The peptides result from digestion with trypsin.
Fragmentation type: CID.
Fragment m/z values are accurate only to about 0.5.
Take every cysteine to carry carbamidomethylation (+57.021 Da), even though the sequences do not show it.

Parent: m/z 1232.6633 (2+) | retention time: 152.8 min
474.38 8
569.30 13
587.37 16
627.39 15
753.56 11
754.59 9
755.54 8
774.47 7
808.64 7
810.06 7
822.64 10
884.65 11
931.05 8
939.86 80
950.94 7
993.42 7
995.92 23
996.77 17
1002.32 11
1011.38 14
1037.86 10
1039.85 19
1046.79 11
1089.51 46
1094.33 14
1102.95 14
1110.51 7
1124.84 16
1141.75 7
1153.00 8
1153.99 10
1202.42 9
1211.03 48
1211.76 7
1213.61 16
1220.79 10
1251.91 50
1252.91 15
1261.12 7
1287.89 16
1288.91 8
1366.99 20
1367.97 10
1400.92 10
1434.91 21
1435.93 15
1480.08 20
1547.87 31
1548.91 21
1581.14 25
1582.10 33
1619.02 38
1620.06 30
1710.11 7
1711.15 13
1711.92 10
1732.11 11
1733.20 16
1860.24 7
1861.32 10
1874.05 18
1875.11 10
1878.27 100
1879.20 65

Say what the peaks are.
ion	m/z
y16	1878.27
y16^2+	939.86
y16 13C	1879.20
y10	1251.91
y18^2+	1089.51
b14	1582.10
y13	1581.14
y12	1480.08
y11	1366.99
y8	1039.85
b16	1874.05
b5	587.37
y10 13C	1252.91
b17^2+	1011.38
b15	1711.15
b8	884.65
y11 13C	1367.97
y19^2+	1153.99
b16 13C	1875.11
b7	755.54
y9	1153.00
b4	474.38
y16-H2O	1860.24
y14	1710.11

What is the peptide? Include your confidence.
TGEWLPAETLDVIREYFIAIK (0.99)

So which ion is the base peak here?
m/z 1878.27 is assigned as y16, that is, the last 16 residues (PAETLDVIREYFIAIK), charge 1+.

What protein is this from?
Isocitrate dehydrogenase [NADP] (icd, P39126), residues 71 to 91.